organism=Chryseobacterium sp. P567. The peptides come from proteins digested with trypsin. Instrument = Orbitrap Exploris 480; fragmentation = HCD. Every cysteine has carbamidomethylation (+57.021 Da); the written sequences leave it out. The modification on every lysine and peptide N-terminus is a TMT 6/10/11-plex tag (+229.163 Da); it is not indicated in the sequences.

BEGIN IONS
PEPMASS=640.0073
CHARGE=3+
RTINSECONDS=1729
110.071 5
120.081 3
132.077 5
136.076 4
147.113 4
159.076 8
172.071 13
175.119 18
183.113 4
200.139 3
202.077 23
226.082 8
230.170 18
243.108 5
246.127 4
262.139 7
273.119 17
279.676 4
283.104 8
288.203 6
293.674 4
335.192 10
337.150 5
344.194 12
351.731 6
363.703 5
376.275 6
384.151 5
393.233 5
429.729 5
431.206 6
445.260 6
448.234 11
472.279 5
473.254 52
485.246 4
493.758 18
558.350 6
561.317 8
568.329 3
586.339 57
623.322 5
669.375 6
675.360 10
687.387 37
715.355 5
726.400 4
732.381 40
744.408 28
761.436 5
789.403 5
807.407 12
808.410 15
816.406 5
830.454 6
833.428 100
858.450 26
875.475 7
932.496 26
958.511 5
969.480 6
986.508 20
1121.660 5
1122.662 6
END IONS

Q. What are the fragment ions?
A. 159.076 int TG | 172.071 int GN | 175.119 y1 | 230.170 intact tag | 243.108 int NQ | 273.119 int TGN | 288.203 y2 | 431.206 y3-NH3 | 445.260 a2 | 448.234 y3 | 473.254 b2 | 558.350 a3 | 561.317 y4 | 568.329 b3-H2O | 586.339 b3 | 669.375 b4-H2O | 675.360 y5 | 687.387 b4 | 715.355 y6-NH3 | 726.400 b5-H2O | 732.381 y6 | 744.408 b5 | 816.406 y7-NH3 | 830.454 a6 | 833.428 y7 | 858.450 b6 | 932.496 y8 | 958.511 a7 | 969.480 b7-NH3 | 986.508 b7

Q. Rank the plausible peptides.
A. NEITGNQVTGNLCIR
Assignment confidence: 99%
Close rivals: none close

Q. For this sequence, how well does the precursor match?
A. Theory gives m/z 640.0053; the error is then +3.1 ppm.

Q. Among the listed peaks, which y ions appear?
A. y1, y2, y3, y4, y5, y6, y7 and y8.